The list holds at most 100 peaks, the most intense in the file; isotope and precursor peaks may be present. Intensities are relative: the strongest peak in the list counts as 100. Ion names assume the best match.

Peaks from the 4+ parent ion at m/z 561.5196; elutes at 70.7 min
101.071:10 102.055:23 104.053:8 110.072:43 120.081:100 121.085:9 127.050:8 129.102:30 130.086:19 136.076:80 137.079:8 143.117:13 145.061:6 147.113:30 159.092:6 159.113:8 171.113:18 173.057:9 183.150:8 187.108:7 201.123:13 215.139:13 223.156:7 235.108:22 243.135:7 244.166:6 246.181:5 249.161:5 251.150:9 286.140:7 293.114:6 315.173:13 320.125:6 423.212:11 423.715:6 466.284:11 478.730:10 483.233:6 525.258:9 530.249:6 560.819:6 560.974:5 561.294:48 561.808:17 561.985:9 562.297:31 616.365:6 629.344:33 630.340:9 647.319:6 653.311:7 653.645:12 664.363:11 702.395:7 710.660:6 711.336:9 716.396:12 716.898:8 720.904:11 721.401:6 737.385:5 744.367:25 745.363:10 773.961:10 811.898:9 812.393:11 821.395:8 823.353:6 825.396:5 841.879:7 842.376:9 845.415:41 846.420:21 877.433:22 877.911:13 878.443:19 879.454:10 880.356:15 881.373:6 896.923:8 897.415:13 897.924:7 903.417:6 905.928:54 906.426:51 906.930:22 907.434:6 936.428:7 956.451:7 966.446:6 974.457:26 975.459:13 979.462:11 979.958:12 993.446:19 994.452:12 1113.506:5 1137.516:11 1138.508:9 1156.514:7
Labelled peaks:
y1 +K: 147.113
y3 +YR: 466.284
y4 +Y: 629.344
y4++: 315.173
y5 +D: 744.367
y6 +T: 845.415
y6++: 423.212
y7 +E: 974.457
y8 +Y: 1137.516
y12++: 811.898
y14++ +GM: 905.928
y15++ +F: 979.462
y15+++: 653.311
y17+++ +GD: 710.660
b2 +IG: 171.113
b3 +D: 286.140
b9: 993.446
y1-H2O: 129.102
y1-NH3: 130.086
y7-H2O: 956.451
y7-H2O++: 478.730
y14-H2O++: 896.923
y14-NH3++: 897.415
a2: 143.117
internal-GD-CO: 145.061
internal-GD: 173.057
internal-YE: 293.114
internal-GDF: 320.125
internal-YYR: 483.233
imm(E): 102.055
imm(M): 104.053
imm(F): 120.081
imm(Y): 136.076
imm(F) isotope: 121.085
imm(Y) isotope: 137.079
y6++ isotope: 423.715
y15+++ isotope: 653.645
y12++ isotope: 812.393
y6 isotope: 846.420
y14-NH3++ isotope: 897.924
y14++ isotope: 906.426
y14++ 2nd isotope: 906.930
y14++ 3rd isotope: 907.434
y7 isotope: 975.459
y15++ isotope: 979.958
b9 isotope: 994.452
Best match: IGDFGMTRDIYETDYYRK (high)
PTMs: none | Bond coverage: 13 of 17 | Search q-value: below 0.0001 | Measured neutral mass: 2242.049 Da

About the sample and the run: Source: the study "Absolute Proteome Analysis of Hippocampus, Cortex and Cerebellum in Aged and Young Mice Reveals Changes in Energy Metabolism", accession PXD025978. The specimen is from Mus musculus. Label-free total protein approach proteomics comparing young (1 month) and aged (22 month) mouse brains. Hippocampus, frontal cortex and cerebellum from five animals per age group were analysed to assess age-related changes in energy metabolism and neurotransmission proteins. Cleaved with trypsin. The fragmentation method was HCD, and the measurements were made on Q Exactive HF.